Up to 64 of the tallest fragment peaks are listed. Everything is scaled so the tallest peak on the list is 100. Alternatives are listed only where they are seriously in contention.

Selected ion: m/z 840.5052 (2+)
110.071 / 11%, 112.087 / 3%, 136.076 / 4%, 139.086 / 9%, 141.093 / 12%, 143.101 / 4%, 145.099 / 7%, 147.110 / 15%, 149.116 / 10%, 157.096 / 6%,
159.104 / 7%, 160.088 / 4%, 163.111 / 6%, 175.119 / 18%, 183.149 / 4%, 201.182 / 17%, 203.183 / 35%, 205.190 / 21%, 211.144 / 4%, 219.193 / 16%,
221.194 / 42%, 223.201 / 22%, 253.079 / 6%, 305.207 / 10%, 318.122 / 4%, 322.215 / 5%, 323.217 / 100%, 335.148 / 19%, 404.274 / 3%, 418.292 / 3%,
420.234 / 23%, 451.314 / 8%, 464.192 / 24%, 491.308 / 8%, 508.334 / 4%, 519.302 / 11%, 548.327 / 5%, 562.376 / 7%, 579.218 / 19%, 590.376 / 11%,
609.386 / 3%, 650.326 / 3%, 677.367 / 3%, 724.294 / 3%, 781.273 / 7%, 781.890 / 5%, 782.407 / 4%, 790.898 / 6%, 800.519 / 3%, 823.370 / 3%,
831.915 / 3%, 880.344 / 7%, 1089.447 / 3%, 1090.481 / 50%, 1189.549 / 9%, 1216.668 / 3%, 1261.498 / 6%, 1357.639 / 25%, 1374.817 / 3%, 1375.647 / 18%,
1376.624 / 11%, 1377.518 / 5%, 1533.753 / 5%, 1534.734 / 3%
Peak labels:
intact tag 305.207
y1 451.314
y2-NH3 491.308
y2 508.334
b2 548.327
y3 609.386
b3 677.367
Assignment: K[+304.2054]DEPAILTGK[+304.2054]
Reliability: 20%
Other candidates: [+304.2054]-KDEPAILTGK[+304.2054] (15%); something else (65%)
Too few site-determining ions to place the modification firmly.

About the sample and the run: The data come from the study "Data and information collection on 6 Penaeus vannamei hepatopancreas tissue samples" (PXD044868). Derived from Penaeus vannamei. Sample conditions: material: hepatopancreas; treatment: white spot syndrome virus infection; time: 12 h post infection. For digestion, trypsin was used. Instrument of acquisition: Q Exactive HF.